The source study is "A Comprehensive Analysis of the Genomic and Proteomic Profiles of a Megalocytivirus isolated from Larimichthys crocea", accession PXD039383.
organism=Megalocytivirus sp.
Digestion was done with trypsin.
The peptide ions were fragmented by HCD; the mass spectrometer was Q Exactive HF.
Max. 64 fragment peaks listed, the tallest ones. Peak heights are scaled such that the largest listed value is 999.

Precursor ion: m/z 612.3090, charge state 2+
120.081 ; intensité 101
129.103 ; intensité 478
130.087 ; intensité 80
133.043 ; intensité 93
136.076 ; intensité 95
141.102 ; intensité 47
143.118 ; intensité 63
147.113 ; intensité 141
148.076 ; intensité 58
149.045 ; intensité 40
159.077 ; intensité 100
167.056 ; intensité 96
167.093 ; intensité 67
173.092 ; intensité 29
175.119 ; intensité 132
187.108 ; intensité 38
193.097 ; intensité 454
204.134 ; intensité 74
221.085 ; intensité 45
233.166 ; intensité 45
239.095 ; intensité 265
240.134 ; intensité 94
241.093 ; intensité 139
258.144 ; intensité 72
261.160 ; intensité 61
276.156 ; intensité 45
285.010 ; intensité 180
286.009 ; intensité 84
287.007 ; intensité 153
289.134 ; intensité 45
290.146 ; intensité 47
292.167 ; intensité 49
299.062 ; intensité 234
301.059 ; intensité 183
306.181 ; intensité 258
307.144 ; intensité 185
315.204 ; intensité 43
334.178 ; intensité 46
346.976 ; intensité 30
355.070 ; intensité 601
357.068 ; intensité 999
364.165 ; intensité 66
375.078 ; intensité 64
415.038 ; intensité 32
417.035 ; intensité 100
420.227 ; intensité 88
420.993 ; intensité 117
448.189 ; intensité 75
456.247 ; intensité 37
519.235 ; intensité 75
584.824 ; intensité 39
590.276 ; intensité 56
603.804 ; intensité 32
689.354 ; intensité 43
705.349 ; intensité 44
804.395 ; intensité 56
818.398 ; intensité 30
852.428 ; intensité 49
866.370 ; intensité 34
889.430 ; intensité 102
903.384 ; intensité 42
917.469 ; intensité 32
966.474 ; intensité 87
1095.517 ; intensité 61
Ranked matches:
- KENFE[+57.0215]VLC[+57.0215]K - more likely than not
Measured neutral mass: 1222.603 Da
Peaks accounted for:
120.081 ; intensité 101 "immonium F"
129.103 ; intensité 478 "y1-H2O"
130.087 ; intensité 80 "y1-NH3"
133.043 ; intensité 93 "immonium C(cam)"
136.076 ; intensité 95 "none"
141.102 ; intensité 47 "none"
143.118 ; intensité 63 "none"
147.113 ; intensité 141 "y1"
148.076 ; intensité 58 "none"
149.045 ; intensité 40 "none"
159.077 ; intensité 100 "none"
167.056 ; intensité 96 "none"
167.093 ; intensité 67 "none"
173.092 ; intensité 29 "none"
175.119 ; intensité 132 "none"
187.108 ; intensité 38 "none"
193.097 ; intensité 454 "none"
204.134 ; intensité 74 "none"
221.085 ; intensité 45 "none"
233.166 ; intensité 45 "none"
239.095 ; intensité 265 "none"
240.134 ; intensité 94 "b2-H2O"
241.093 ; intensité 139 "none"
258.144 ; intensité 72 "b2"
261.160 ; intensité 61 "none"
276.156 ; intensité 45 "none"
285.010 ; intensité 180 "none"
286.009 ; intensité 84 "none"
287.007 ; intensité 153 "none"
289.134 ; intensité 45 "y2-H2O"
290.146 ; intensité 47 "none"
292.167 ; intensité 49 "none"
299.062 ; intensité 234 "none"
301.059 ; intensité 183 "none"
306.181 ; intensité 258 "none"
307.144 ; intensité 185 "y2"
315.204 ; intensité 43 "none"
334.178 ; intensité 46 "none"
346.976 ; intensité 30 "none"
355.070 ; intensité 601 "none"
357.068 ; intensité 999 "none"
364.165 ; intensité 66 "none"
375.078 ; intensité 64 "none"
415.038 ; intensité 32 "none"
417.035 ; intensité 100 "none"
420.227 ; intensité 88 "y3"
420.993 ; intensité 117 "none"
448.189 ; intensité 75 "none"
456.247 ; intensité 37 "none"
519.235 ; intensité 75 "none"
584.824 ; intensité 39 "none"
590.276 ; intensité 56 "none"
603.804 ; intensité 32 "p-NH3++"
689.354 ; intensité 43 "none"
705.349 ; intensité 44 "y5"
804.395 ; intensité 56 "b6"
818.398 ; intensité 30 "none"
852.428 ; intensité 49 "y6"
866.370 ; intensité 34 "none"
889.430 ; intensité 102 "none"
903.384 ; intensité 42 "none"
917.469 ; intensité 32 "b7"
966.474 ; intensité 87 "y7"
1095.517 ; intensité 61 "y8"